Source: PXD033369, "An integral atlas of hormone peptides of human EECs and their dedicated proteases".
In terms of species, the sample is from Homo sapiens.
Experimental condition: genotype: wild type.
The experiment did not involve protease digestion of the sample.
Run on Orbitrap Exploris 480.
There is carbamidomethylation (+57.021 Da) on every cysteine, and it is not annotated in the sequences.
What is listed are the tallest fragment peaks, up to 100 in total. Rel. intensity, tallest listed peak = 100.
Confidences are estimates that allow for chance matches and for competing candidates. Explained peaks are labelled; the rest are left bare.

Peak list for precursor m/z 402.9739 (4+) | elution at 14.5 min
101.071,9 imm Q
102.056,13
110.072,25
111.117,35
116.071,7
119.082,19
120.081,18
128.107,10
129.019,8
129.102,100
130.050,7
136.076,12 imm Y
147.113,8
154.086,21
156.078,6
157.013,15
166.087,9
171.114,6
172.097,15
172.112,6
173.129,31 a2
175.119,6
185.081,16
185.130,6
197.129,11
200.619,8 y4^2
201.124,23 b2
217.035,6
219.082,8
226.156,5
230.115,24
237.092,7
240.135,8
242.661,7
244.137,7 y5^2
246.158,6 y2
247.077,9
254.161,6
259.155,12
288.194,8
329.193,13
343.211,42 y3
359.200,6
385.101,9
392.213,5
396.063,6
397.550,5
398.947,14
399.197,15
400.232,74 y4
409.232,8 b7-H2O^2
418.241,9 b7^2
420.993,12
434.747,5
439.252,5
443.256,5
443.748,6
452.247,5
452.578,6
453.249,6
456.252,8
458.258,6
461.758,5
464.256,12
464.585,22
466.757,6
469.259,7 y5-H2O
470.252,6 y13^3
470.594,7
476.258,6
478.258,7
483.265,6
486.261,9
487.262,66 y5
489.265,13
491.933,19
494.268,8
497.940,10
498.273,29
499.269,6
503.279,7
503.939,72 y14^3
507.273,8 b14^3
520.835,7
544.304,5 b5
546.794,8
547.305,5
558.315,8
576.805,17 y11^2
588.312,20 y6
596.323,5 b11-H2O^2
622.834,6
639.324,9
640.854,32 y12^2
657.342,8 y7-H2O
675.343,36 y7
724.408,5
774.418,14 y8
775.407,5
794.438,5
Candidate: VTQKSYKVSTSGPRA
Estimated confidence: very strong
Calculated monoisotopic mass: 1607.8631 Da; Precursor error: +2.1 ppm; Matched intensity: 39%; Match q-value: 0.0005; Species: Homo sapiens; Order not shown by the fragments: Y6-K7